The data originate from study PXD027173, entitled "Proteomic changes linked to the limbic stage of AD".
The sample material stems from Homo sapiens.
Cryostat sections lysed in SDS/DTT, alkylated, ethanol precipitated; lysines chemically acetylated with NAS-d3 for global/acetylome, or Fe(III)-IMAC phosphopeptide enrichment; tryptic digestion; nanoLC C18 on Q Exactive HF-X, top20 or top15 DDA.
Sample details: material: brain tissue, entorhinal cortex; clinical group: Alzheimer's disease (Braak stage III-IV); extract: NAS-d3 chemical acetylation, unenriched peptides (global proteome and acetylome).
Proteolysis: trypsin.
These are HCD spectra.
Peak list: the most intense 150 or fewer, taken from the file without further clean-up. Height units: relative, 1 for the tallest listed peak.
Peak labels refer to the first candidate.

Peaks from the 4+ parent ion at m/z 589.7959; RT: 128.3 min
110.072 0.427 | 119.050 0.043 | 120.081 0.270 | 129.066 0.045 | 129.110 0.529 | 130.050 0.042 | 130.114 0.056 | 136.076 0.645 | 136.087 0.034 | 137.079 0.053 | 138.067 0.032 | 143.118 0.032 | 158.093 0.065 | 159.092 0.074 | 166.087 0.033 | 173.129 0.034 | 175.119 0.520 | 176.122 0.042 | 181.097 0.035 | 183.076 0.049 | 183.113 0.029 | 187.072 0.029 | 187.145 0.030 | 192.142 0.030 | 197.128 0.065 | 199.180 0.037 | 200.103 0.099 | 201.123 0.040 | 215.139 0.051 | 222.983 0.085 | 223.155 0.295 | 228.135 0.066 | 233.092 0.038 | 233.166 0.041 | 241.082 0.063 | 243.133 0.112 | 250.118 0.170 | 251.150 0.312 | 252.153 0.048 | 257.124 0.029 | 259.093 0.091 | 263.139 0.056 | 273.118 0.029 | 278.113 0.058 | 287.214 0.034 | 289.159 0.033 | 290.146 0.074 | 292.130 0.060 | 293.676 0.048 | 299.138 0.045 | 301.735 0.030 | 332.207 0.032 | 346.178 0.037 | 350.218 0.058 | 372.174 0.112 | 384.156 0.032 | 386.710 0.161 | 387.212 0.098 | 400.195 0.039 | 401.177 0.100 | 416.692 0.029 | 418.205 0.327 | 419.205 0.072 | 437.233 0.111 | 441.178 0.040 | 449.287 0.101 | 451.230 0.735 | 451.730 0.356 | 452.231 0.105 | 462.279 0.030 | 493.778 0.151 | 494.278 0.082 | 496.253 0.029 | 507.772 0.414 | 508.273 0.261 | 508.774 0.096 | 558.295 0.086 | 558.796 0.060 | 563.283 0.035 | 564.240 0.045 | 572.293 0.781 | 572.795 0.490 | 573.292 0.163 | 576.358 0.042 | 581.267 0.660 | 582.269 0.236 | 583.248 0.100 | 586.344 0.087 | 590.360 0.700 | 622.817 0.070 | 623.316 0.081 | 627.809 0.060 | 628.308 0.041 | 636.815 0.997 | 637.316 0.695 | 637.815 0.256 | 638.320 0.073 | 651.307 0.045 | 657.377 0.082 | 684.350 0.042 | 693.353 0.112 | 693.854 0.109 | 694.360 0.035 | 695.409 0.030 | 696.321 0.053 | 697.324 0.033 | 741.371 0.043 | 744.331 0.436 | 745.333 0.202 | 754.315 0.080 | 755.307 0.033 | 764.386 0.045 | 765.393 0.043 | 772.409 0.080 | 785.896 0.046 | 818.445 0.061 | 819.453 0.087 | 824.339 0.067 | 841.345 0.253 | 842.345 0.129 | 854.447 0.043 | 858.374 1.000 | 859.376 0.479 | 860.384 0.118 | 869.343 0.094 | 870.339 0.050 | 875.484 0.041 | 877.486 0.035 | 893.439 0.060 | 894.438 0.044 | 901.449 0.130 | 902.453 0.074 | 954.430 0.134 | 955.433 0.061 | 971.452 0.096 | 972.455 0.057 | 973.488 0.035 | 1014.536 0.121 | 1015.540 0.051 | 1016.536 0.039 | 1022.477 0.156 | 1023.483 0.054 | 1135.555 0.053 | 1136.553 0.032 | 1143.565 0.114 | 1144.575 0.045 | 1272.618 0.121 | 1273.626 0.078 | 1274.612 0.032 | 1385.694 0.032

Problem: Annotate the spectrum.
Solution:
imm. H 110.072
imm. Y 136.076
imm. Y 13C 137.079
y1-NH3 158.093
y1 175.119
y1 13C 176.122
int AD 187.072
int EL-CO 215.139
a2 223.155
int IN 228.135
int EE-H2O 241.082
int EL 243.133
int NY-CO 250.118
b2 251.150
b2 13C 252.153
int EE 259.093
y2-NH3 273.118
int NY 278.113
y2 290.146
int YQ 292.130
b5^2+ 293.676
b3-H2O 332.207
b3 350.218
int ELE 372.174
b7^2+ 386.710
b7^2+ 13C 387.212
y3-H2O 400.195
y3-NH3 401.177
y3 418.205
y3 13C 419.205
int NYY 441.178
b4 449.287
b8^2+ 451.230
b8^2+ 13C 451.730
b8^2+ 13C2 452.231
b9^2+ 507.772
b9^2+ 13C 508.273
b9^2+ 13C2 508.774
b10-H2O^2+ 563.283
y4-NH3 564.240
b10^2+ 572.293
b10^2+ 13C 572.795
b10^2+ 13C2 573.292
y4 581.267
y4 13C 582.269
b5 586.344
b11-H2O^2+ 627.809
b11-H2O^2+ 13C 628.308
b11^2+ 636.815
b11^2+ 13C 637.316
b11^2+ 13C2 637.815
b11^2+ 13C3 638.320
b6 657.377
b12-H2O^2+ 684.350
b12^2+ 693.353
b12^2+ 13C 693.854
b12^2+ 13C2 694.360
y5 744.331
y5 13C 745.333
b7 772.409
y6-NH3 841.345
y6-NH3 13C 842.345
y6 858.374
y6 13C 859.376
y6 13C2 860.384
b8 901.449
b8 13C 902.453
y7 971.452
y7 13C 972.455
b9 1014.536
b9 13C 1015.540
b9 13C2 1016.536
b11 1272.618
b11 13C 1273.626
b12 1385.694

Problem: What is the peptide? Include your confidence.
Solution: HIVVHADELEELINYYQDR
Estimated probability: 0.99

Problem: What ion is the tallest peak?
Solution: The identity of the m/z 858.374 peak is y6: the last 6 residues (NYYQDR), charge 1+.

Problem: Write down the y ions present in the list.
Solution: y1, y2, y3, y4, y5, y6 and y7.

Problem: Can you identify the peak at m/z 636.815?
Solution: The peak at m/z 636.815 belongs to b11^2+, i.e. the first 11 residues (HIVVHADELEE), charge 2+.